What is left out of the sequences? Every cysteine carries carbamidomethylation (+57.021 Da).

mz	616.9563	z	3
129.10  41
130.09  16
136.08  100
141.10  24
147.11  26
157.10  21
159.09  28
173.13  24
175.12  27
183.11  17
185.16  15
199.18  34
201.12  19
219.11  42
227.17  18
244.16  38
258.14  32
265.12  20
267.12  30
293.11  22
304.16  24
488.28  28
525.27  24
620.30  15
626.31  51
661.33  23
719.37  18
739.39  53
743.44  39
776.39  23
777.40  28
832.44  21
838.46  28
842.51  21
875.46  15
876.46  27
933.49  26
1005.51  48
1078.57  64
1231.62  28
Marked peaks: [(129.10, "y1-H2O"), (130.09, "y1-NH3"), (136.08, "imm Y"), (147.11, "y1"), (258.14, "y2-NH3"), (265.12, "a2"), (293.11, "b2"), (525.27, "y4"), (626.31, "y5"), (739.39, "y6"), (838.46, "y7")]
Shortlist:
  YEMEETEVVITSYQK, 0.90
Modifications: none
Monoisotopic mass: 1847.8499 Da
Precursor mass error: -1.5 ppm
Explained intensity: 34%
Backbone bonds with an ion: 6 of 14
From protein: Non-muscle caldesmon (Cald1, Q62736)
Protein's organism: Rattus norvegicus
Measured neutral mass: 1847.847 Da
Residues the ladder does not order: Y1-E2, M3-V8, S12-Q14

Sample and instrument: The sample derives from Rattus norvegicus. Experimental condition: material: bone marrow mesenchymal stem cells (lysate); pull-down: anti-IPO7 antibody; extract: immunoprecipitate. The digestion used trypsin. Measured on Q Exactive. Where isotope peaks gave a fragment's charge, it was converted to its singly charged m/z.